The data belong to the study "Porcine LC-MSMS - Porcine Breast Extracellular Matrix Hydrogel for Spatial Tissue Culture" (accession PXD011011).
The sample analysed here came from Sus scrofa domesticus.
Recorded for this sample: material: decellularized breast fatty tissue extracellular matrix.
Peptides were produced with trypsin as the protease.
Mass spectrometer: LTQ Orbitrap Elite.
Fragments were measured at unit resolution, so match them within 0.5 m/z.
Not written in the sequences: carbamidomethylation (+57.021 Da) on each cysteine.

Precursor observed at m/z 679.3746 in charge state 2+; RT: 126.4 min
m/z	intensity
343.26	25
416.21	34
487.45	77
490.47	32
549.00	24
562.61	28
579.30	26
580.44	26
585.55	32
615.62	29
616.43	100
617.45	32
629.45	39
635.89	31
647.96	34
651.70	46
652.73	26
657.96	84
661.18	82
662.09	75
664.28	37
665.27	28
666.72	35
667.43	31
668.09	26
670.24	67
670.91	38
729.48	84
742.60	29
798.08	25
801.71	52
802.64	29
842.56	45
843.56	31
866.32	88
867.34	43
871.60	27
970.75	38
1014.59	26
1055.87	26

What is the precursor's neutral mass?
1356.735 Da [(m/z − 1.00728) × 2].

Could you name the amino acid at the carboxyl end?
Arginine [R].

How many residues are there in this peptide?
Its length is 12 residues.

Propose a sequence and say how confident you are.
STAQQLLEALQR
Confidence: 99%
Not ruled out: none found

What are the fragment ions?
| m/z | ion |
|---|---|
| 416.21 | y3 |
| 487.45 | y4 |
| 585.55 | y10^2 |
| 616.43 | y5 |
| 617.45 | y5+i |
| 629.45 | b6 |
| 635.89 | y11^2 |
| 670.24 | prec-18^2 |
| 729.48 | y6 |
| 742.60 | b7 |
| 842.56 | y7 |
| 843.56 | y7+i |
| 871.60 | b8 |
| 970.75 | y8 |